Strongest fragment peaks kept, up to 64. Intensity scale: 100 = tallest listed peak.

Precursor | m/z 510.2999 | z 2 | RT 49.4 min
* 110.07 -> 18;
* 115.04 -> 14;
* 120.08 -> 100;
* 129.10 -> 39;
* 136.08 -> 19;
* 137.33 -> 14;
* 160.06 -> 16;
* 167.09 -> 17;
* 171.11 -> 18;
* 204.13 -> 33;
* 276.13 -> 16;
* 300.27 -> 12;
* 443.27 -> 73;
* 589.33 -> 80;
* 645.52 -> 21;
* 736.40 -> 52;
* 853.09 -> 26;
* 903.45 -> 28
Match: IGIFAGSGIGK, probability 0.90
Molecular formula: C47H78N12O13 | Mass error: +4.0 ppm | Intensity explained: 54% | Measured neutral mass: 1018.585 Da | Stretches of unproven order: I1-G2, A5-I9, G10-K11
What each peak is: 120.08 F immonium, 589.33 y7, 736.40 y8, 129.10 y1-H2O, 204.13 y2, 171.11 b2

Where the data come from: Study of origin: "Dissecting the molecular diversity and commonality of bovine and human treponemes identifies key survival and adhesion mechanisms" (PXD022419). Sample conditions: material: cell pellet. Proteins were subjected to digestion with trypsin. MS used: Q Exactive.